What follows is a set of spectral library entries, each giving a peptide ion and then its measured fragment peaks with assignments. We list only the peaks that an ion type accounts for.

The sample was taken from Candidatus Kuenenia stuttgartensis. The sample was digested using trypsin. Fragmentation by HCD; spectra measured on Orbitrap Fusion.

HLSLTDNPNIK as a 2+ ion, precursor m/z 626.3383
129.103/8 y1-H2O
130.087/5 y1-NH3
147.114/12 y1
212.104/14 internal NP
223.157/79 a2
251.152/90 b2
260.198/7 y2
320.174/4 b3-H2O
325.189/5 internal PNI
338.184/8 b3
374.242/3 y3
391.197/2 b7^2
433.258/3 b4-H2O
439.233/3 internal NPNI
451.269/4 b4
454.268/7 y4-NH3
471.295/33 y4
488.232/3 b9-NH3^2
552.318/3 b5
568.312/3 y5-NH3
585.339/21 y5
617.336/13 p-H2O^2
649.333/3 b6-H2O
667.345/12 b6
700.366/7 y6
763.377/4 b7-H2O
764.357/3 b7-NH3
781.388/29 b7
801.414/14 y7
914.499/13 y8
974.476/3 b9-H2O
983.521/6 y9-H2O
984.511/4 y9-NH3
992.485/18 b9
1001.532/100 y9
1105.569/4 b10
1114.616/26 y10
Assignment confidence: high

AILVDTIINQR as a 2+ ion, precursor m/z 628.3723
157.134/36 a2
175.120/5 y1
185.130/46 b2
185.166/17 internal LV-CO
199.182/1 internal IL-CO
213.161/7 internal LV
217.083/1 internal DT
227.177/2 internal IL
243.110/2 internal NQ
286.153/1 y2-NH3
298.214/34 b3
303.179/3 y2
316.152/2 internal VDT
328.189/6 internal LVD
369.288/3 a4
397.283/3 b4
400.196/4 y3-NH3
417.223/13 y3
429.237/3 internal LVDT
443.253/1 internal DTII
513.281/2 y4-NH3
530.307/29 y4
595.348/2 b6-H2O
613.359/2 b6
643.392/15 y5
744.441/37 y6
841.457/8 y7-H2O
842.439/3 y7-NH3
859.468/100 y7
940.527/4 y8-H2O
941.516/2 y8-NH3
958.537/62 y8
1053.611/2 y9-H2O
1054.599/1 y9-NH3
1071.622/39 y9
Assignment confidence: high

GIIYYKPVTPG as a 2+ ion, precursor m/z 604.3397
136.076/23 Imm-Y
143.119/22 a2
171.114/13 b2
173.093/100 y2
274.141/10 y3
284.198/19 b3
298.178/16 internal PVT
426.273/10 internal KPVT
452.253/29 y5-H2O
470.263/16 y5
598.359/13 y6
610.324/12 b5
761.422/11 y7
924.487/14 y8
1035.594/9 b9
Assignment confidence: high

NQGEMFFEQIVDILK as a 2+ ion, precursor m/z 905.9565
147.114/17 y1
226.084/56 b2-NH3
243.110/95 b2
260.198/24 y2
283.105/14 b3-NH3
300.132/29 b3
373.283/19 y3
412.148/25 b4-NH3
429.175/41 b4
488.310/47 y4
587.379/43 y5
700.464/24 y6
828.521/23 y7
957.566/47 y8
1104.634/100 y9
1251.704/83 y10
1382.745/58 y11
1511.788/15 y12
1568.809/64 y13
Assignment confidence: high